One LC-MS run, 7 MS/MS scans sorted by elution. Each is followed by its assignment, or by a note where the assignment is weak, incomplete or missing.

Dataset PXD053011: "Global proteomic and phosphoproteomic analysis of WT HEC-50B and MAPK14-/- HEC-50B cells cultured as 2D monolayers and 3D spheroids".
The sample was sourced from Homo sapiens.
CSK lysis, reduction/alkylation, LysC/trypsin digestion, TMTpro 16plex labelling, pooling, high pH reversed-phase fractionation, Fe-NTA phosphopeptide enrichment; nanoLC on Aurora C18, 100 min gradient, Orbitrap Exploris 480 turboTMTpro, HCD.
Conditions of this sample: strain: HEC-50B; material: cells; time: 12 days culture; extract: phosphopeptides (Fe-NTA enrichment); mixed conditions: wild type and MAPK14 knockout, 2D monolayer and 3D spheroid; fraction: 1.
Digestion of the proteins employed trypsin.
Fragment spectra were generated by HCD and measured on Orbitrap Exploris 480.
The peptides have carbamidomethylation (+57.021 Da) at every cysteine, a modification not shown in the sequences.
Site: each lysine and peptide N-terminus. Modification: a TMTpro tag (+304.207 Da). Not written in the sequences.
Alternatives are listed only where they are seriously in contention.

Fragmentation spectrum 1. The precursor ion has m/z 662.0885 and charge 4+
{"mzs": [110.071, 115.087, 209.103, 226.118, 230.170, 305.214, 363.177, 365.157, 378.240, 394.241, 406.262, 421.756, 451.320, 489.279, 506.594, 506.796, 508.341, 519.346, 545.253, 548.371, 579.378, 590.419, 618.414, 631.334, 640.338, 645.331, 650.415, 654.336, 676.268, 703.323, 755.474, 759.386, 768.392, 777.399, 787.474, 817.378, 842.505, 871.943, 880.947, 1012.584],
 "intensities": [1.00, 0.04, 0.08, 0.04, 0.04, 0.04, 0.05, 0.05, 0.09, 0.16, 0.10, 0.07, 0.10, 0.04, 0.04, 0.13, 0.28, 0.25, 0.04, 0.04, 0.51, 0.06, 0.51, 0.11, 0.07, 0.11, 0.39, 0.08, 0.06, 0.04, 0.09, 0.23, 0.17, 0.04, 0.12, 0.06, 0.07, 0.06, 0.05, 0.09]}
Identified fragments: 451.320: y1 +K, 508.341: y2 +G, 579.378: y3 +A, 650.415: y4 +A, 787.474: y5 +H, 394.241: y5^2+, 1012.584: y7 +PQ, 506.796: y7^2+, 406.262: b1 +T, 519.346: b2 +L, 618.414: b3 +V, 755.474: b4 +H, 378.240: b4^2+, 842.505: b5 +S, 421.756: b5^2+, 703.323: b10^2+, 817.378: b12^2+ +ID, 545.253: b12^3+, 654.336: b10-98^2+, 768.392: b12-98^2+, 880.947: b14-98^2+, 590.419: a3, 209.103: int HA, 226.118: int PQ, 363.177: int PQH, 110.071: Imm-H, 305.214: intact tag
Likeliest peptide: TLVHSSS[Phospho]DGHIDPQHAAGK
Confidence in the match: 0.50
Runners-up: TLVHSS[Phospho]SDGHIDPQHAAGK (0.45)
Neutral mass: 2644.325 Da

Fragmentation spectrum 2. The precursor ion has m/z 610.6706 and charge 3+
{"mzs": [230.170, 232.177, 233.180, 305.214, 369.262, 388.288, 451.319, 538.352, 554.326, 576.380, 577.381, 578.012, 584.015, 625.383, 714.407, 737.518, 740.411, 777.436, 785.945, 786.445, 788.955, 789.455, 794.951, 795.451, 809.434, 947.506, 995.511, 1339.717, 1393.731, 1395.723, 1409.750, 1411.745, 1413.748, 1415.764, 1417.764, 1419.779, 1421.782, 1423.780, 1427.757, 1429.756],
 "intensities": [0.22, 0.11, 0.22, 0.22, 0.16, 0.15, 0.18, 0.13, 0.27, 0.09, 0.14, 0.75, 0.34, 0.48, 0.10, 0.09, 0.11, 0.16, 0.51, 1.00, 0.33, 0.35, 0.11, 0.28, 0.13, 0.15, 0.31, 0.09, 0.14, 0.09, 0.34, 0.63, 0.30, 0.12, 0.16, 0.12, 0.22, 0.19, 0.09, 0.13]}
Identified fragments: 451.319: y1 +K, 538.352: y2 +S, 625.383: y3 +S, 740.411: y4 +D, 737.518: b1 +K, 369.262: b1^2+, 809.434: y5-98, 995.511: y6-98, 554.326: b4-98^2+, 578.012: precursor-98^3+, 305.214: intact tag
Likeliest peptide: KWS[Phospho]DSSK
Confidence in the match: 0.99
Runners-up: none
Chemical formula: C60[13C]21H132N13[15N]6O25P; Calculated monoisotopic mass: 1828.9906 Da; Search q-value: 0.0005; Neutral mass: 1828.990 Da; Residues whose order the peaks leave open: W2-S3

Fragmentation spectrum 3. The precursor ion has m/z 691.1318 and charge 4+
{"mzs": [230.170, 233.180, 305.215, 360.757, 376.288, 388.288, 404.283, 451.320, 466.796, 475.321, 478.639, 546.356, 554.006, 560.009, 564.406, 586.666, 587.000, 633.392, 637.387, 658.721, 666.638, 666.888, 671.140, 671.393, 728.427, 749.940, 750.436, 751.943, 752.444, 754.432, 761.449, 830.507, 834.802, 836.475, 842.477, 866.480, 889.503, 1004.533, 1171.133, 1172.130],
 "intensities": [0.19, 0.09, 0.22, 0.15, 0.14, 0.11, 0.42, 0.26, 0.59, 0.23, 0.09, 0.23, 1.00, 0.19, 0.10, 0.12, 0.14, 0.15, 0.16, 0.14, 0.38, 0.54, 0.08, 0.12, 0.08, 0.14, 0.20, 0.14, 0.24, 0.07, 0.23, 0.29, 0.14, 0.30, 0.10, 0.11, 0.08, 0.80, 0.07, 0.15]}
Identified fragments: 451.320: y1 +K, 564.406: y2 +L, 360.757: y3^2+ +R, 466.796: y5^2+ +PD, 586.666: y9^3+, 404.283: b1 +V, 475.321: b2 +A, 546.356: b3 +A, 633.392: b4 +S, 761.449: b6 +GA, 889.503: b7 +Q, 1004.533: b8 +D, 830.507: y9-98^2+, 866.480: b12-98^2+, 376.288: a1, 666.638: precursor-98^4+, 305.215: intact tag, 587.000: y9^3+ iso1, 666.888: precursor-98^4+ iso1
Likeliest peptide: VAASGAQDPEKS[Phospho]PDRLK
Confidence in the match: 0.99
Runners-up: none
Chemical formula: C98[13C]21H201N26[15N]6O39P; Calculated monoisotopic mass: 2760.4993 Da; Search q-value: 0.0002; Neutral mass: 2760.498 Da; Residues whose order the peaks leave open: G5-A6, P9-S12, P13-D14

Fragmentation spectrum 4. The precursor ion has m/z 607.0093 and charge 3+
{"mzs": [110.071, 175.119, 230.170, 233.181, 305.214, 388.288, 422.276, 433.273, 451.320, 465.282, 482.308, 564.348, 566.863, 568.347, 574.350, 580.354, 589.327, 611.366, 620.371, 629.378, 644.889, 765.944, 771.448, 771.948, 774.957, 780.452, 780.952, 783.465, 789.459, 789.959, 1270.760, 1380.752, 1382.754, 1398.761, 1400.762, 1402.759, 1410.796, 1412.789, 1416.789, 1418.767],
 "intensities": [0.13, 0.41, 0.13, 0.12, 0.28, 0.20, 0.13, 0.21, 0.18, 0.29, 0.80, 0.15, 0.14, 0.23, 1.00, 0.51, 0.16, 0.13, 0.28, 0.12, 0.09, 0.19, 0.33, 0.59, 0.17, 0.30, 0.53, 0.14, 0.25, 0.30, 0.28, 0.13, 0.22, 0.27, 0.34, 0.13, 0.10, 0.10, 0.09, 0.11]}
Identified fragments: 175.119: y1 +R, 482.308: y4 +PPL, 566.863: y7^2+ +FAK, 433.273: b1 +Q, 465.282: y4-17, 644.889: y9-98^2+, 589.327: b3-98, 620.371: b6-98^2+, 574.350: precursor-98^3+, 305.214: intact tag
Likeliest peptide: QSS[Phospho]FAKPPLR
Confidence in the match: 0.50
Runners-up: QS[Phospho]SFAKPPLR (0.40)
Neutral mass: 1818.006 Da

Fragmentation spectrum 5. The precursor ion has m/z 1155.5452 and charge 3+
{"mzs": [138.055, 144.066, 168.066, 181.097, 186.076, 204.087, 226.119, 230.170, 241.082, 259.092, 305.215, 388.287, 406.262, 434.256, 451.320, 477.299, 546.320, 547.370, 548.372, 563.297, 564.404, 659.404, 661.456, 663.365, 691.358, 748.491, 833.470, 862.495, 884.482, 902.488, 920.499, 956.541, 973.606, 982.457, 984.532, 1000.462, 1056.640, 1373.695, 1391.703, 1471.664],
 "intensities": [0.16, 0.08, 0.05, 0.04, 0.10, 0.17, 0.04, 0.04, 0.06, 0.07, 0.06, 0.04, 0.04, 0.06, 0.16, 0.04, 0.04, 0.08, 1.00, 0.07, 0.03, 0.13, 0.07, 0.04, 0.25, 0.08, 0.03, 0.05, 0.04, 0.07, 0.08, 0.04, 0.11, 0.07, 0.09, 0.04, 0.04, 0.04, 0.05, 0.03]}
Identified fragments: 451.320: y1 +K, 548.372: y2 +P, 661.456: y3 +L, 748.491: y4 +S, 973.606: y6 +PQ, 406.262: b1 +T, 477.299: b2 +A, 1056.640: y7-98, 546.320: b3-98, 659.404: b4-98, 833.470: b6-98, 920.499: b7-98, 1000.462: b7-18, 1391.703: b12-98, 1471.664: b12-18, 226.119: int PQ, 305.215: intact tag
Likeliest peptide: TAS[Phospho]ISSSPSEGTPTVGSYGCT[Phospho]PQSLPK
Confidence in the match: 0.75
Runners-up: TASISSS[Phospho]PSEGTPTVGSYGCT[Phospho]PQSLPK (0.05); TASIS[Phospho]SSPSEGTPTVGSYGCT[Phospho]PQSLPK (0.05)
Neutral mass: 3463.614 Da

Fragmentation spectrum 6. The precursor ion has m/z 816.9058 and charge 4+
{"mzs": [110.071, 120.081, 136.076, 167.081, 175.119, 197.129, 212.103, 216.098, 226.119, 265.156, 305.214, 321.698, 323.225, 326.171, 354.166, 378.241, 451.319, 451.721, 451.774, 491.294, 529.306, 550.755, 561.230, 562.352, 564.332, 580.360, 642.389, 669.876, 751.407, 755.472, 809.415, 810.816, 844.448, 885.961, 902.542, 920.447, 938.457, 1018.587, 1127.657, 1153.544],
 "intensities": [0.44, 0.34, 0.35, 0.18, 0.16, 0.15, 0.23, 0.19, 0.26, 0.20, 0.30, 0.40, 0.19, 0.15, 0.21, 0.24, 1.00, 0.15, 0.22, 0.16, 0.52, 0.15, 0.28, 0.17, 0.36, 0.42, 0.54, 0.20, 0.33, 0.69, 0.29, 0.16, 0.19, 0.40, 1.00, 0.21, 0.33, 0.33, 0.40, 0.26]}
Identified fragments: 451.319: y1 +K, 580.360: y2 +E, 529.306: b2 +SH, 265.156: b2^2+, 642.389: b3 +L, 321.698: b3^2+, 755.472: b4 +I, 378.241: b4^2+, 902.542: b5 +F, 451.774: b5^2+, 1127.657: b7 +PQ, 564.332: b7^2+, 669.876: b9^2+ +PN, 751.407: b10^2+ +Y, 844.448: b12^2+ +AD, 562.352: y2-18, 809.415: y4-18, 938.457: y5-17, 1153.544: y7-17, 491.294: b6-18^2+, 885.961: b13-98^2+, 212.103: int PN, 216.098: int SQ, 226.119: int PQ, 561.230: int PNYAD, 110.071: Imm-H, 120.081: Imm-F, 136.076: Imm-Y, 305.214: intact tag
Likeliest peptide: SHLIFPQPNYADT[Phospho]LISQQSCEK
Confidence in the match: 0.55
Runners-up: SHLIFPQPNYADTLISQQS[Phospho]CEK (0.25); SHLIFPQPNYADTLIS[Phospho]QQSCEK (0.10)
Neutral mass: 3263.594 Da

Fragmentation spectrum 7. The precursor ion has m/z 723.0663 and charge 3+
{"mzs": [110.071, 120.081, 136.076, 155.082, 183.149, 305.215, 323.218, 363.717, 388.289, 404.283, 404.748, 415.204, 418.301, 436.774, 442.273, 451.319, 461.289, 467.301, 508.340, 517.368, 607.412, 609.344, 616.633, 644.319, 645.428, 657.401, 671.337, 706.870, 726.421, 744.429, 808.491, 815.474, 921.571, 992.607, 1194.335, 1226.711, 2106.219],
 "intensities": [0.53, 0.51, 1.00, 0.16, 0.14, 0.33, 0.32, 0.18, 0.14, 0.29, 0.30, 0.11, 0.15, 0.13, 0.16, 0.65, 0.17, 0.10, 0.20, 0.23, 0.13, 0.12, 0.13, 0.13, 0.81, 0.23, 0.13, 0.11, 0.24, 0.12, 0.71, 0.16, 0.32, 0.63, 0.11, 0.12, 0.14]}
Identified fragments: 451.319: y1 +K, 404.283: b1 +V, 517.368: b2 +I, 645.428: b3 +Q, 808.491: b4 +Y, 921.571: b5 +L, 992.607: b6 +A, 657.401: y3-98, 744.429: y4-98, 815.474: y5-98, 671.337: y9-18^2+, 110.071: Imm-H, 136.076: Imm-Y, 305.215: intact tag
Likeliest peptide: VIQYLAYVASS[Phospho]HK
Confidence in the match: 0.85
Runners-up: VIQYLAYVAS[Phospho]SHK (0.15)
Chemical formula: C85[13C]14H158N19[15N]4O28P; Calculated monoisotopic mass: 2166.1735 Da; Neutral mass: 2166.177 Da; Residues whose order the peaks leave open: Y7-H12